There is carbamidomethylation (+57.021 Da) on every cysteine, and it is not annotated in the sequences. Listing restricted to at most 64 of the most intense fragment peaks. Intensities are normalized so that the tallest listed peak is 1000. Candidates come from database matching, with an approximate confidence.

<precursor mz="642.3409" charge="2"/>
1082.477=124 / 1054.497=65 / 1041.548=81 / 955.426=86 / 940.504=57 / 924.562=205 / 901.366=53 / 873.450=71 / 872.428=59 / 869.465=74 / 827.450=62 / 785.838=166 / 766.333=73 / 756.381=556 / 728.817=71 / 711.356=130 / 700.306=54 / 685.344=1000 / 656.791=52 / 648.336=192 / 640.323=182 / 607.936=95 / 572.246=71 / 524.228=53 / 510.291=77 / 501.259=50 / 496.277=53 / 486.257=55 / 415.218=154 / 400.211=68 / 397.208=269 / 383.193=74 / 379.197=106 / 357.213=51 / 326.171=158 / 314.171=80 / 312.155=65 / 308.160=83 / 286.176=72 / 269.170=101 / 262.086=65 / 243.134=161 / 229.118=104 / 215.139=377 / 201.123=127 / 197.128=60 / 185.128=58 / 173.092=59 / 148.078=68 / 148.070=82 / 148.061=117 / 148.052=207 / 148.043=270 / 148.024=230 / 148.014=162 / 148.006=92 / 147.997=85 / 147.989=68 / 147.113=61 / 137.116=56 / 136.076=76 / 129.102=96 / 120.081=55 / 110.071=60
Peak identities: 685.344: y6; 756.381: y7; 869.465: y8; 940.504: y9; 1041.548: y10; 243.134: b2; 415.218: b4; 137.116: y1-18; 326.171: b3-18; 397.208: b4-18; 510.291: b5-18; 215.139: a2; 286.176: int(TAL); 357.213: int(TALA)
Likeliest peptide: LETALAQEAAMK(+8) (confidence 45%); or LETLAAQEAAMK(+8) (confidence 10%)
Measured neutral mass: 1282.667 Da

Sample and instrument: Sample from Homo sapiens. The digestion used trypsin. Acquired on Orbitrap Fusion Lumos. Where isotope peaks gave a fragment's charge, it was converted to its singly charged m/z.